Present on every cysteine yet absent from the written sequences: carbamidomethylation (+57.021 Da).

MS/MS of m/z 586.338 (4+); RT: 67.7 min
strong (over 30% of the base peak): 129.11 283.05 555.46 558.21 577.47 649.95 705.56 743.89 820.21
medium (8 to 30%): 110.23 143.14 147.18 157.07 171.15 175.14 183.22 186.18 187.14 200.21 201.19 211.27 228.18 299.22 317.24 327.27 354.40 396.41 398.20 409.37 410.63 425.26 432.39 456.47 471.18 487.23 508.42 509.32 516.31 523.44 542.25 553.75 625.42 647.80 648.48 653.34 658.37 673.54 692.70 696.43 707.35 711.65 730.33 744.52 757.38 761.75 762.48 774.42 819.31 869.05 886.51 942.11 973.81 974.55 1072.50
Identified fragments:
110.23  Imm-H
157.07  y1-H2O+
175.14  y1+
183.22  a2+
211.27  b2+
327.27  y5++
396.41  b4+
516.31  y4+
555.46  y9++
647.80  y11++
649.95  y17+++
653.34  y5+
692.70  y18+++
705.56  y12++ or b7+
711.65  y19+++
743.89  y20+++
819.31  y14++
869.05  y15++
Candidate: LPGKPLVDIN(deam)GKPM(ox)IVHVLER
Match confidence: 90%
Modifications: deamidation on N10 and oxidation on M14
Explained intensity: 35%
Cleavages seen: 11 of 20
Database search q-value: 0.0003
Residues whose order the peaks leave open: P5-L6, D8-N10, G11-K12, P13-V16, V18-E20

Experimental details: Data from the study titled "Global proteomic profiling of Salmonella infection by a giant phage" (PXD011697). This one is from Salmonella phage SPN3US. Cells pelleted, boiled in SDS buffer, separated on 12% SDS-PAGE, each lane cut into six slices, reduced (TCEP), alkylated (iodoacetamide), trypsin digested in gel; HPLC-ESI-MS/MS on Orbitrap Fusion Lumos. enzyme=trypsin. For these measurements the instrument was Orbitrap Fusion Lumos. Fragment m/z values are accurate only to about 0.5.